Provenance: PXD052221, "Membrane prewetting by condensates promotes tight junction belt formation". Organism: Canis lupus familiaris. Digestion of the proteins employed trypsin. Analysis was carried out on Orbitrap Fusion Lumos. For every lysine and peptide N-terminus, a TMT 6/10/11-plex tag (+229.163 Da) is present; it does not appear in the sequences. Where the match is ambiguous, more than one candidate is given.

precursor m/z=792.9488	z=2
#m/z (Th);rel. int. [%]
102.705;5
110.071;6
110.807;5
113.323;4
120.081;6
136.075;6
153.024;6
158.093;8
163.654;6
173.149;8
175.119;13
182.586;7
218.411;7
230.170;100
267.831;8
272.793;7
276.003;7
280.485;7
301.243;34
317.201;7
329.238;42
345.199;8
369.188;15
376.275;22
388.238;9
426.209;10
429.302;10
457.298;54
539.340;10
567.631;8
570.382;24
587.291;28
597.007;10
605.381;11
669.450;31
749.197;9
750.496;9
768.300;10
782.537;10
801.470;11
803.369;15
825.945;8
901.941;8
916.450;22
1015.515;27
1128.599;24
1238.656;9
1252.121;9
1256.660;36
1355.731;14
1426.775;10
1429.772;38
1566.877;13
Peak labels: 175.119 = y1+ | 587.291 = y7+ | 803.369 = y9+ | 916.450 = y10+ | 1015.515 = y11+ | 1128.599 = y12+ | 1256.660 = y13+ | 329.238 = b1+ | 457.298 = b2+ | 570.382 = b3+ | 669.450 = b4+ | 782.537 = b5+ | 158.093 = y1-NH3+ | 369.188 = y4-NH3+ | 426.209 = y5-NH3+ | 1238.656 = y13-H2O+ | 301.243 = a1+ | 429.302 = a2+ | 230.170 = intact tag
Candidate sequences:
  VQIVLSEGSGPGGR (99%)
Mods: only the fixed ones
Mass error: -0.2 ppm
Cleavages seen: 7 of 13
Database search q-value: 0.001
Order not fixed by the main ion series: S6-E7, G8-G13